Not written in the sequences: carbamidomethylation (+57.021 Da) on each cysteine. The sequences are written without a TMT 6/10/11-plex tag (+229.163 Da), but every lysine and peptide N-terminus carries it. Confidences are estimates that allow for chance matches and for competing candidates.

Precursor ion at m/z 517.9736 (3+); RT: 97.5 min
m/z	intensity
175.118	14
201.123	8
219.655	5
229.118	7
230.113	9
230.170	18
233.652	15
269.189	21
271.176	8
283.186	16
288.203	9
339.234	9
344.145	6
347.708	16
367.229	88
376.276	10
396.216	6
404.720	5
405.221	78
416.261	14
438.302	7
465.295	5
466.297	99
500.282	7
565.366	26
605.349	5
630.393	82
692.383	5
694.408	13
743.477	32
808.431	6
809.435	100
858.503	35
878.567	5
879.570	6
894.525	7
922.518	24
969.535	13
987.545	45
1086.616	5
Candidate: HVVEDLITQIR [confident, 99%]
Modified residues: only the fixed ones
Calculated monoisotopic mass: 1550.8983 Da
Mass error: +0.4 ppm
Cleavages seen: 9 of 10
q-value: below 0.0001
Source protein: Neprilysin (MME, A0ABI7WS94)
Measured neutral mass: 1550.899 Da
Peak labels: 175.118 [y1]; 288.203 [y2]; 416.261 [y3]; 630.393 [y5]; 743.477 [y6]; 858.503 [y7]; 987.545 [y8]; 1086.616 [y9]; 367.229 [b1]; 466.297 [b2]; 233.652 [b2²⁺]; 565.366 [b3]; 283.186 [b3²⁺]; 694.408 [b4]; 347.708 [b4²⁺]; 809.435 [b5]; 405.221 [b5²⁺]; 922.518 [b6]; 271.176 [y2-NH3]; 500.282 [y4-NH3]; 969.535 [y8-H2O]; 396.216 [b5-H2O²⁺]; 339.234 [a1]; 438.302 [a2]; 894.525 [a6]; 201.123 [internal-VE-CO]; 229.118 [internal-VE]; 230.113 [internal-TQ]; 344.145 [internal-VED]; 230.170 [whole tag]

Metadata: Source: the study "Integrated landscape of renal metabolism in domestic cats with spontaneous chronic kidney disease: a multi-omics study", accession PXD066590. Taxonomy: Felis catus. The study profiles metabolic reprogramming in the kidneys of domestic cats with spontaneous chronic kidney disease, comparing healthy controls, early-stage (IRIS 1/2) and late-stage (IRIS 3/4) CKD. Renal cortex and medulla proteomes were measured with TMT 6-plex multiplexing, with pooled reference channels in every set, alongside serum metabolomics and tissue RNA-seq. Experimental condition: material: kidney medulla. For digestion, trypsin was used. The peptides were measured on Orbitrap Fusion Lumos.